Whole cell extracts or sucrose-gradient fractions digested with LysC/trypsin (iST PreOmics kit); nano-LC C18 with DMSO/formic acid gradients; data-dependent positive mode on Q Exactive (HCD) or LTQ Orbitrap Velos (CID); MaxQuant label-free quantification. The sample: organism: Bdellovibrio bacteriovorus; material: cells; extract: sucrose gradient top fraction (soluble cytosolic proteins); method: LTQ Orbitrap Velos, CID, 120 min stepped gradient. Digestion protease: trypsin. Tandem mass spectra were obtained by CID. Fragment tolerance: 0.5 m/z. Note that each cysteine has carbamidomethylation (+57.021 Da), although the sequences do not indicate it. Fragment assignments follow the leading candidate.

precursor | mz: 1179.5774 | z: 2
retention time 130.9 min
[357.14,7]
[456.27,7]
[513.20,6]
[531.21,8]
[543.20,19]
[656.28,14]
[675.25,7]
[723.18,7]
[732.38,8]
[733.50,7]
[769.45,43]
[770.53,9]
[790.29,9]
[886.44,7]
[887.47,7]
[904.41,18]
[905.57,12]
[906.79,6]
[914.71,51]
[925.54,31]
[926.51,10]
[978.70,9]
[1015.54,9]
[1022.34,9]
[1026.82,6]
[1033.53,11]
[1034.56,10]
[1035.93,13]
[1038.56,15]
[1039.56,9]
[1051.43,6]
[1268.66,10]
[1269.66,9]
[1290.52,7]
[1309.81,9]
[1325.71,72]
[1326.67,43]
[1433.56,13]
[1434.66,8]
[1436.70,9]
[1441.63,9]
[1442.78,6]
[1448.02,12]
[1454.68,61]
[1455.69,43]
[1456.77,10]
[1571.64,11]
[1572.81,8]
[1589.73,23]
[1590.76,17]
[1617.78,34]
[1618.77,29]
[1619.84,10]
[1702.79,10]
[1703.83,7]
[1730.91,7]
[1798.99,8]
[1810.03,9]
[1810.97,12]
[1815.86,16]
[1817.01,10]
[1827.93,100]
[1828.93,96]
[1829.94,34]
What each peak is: y3 +SHN at 357.14, y4 +V at 456.27, y5 +S at 543.20, y6 +L at 656.28, y7 +L at 769.45, y9 +GV at 925.54, y10 +L at 1038.56, y12 +DD at 1268.66, y13 +G at 1325.71, y14 +E at 1454.68, y15 +Y at 1617.78, y16 +L at 1730.91, y17 +P at 1827.93, y17(2+) at 914.71, y18(2+) +Q at 978.70, y19(2+) +S at 1022.34, b5 at 531.21, b8 +PLY at 904.41, b9 +E at 1033.53, b13 at 1433.56, b15 +GV at 1589.73, b16 +L at 1702.79, b17 +L at 1815.86, y14-18 at 1436.70, b5-18 at 513.20, b8-18 at 886.44, b8-17 at 887.47, b9-18 at 1015.54, b15-18 at 1571.64, b17-17 at 1798.99, y7 13C at 770.53, b8 13C at 905.57, y9 13C at 926.51, y10 13C at 1039.56, y12 13C at 1269.66, y13 13C at 1326.67, b13 13C at 1434.66, y14 13C at 1455.69, b15-18 13C at 1572.81, b15 13C at 1590.76, y15 13C at 1618.77, b16 13C at 1703.83, b17 13C at 1817.01, y17 13C at 1828.93
Rank 1: SLDSQPLYEGDDLGVLLSVSHN
Posterior probability: 99%
Also possible: nothing close
Chemical formula: C102H160N26O38; Theoretical neutral mass: 2357.1387 Da; Intensity explained: 83%; Bond coverage: 15 of 21; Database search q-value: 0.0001; Protein: Type II secretion system protein GspG C-terminal domain-containing protein (Bd0224, Q6MR74); Taxon: Bdellovibrio bacteriovorus; Precursor neutral mass: 2357.140 Da; Residues the ladder does not order: S1-D3, G14-V15, S20-N22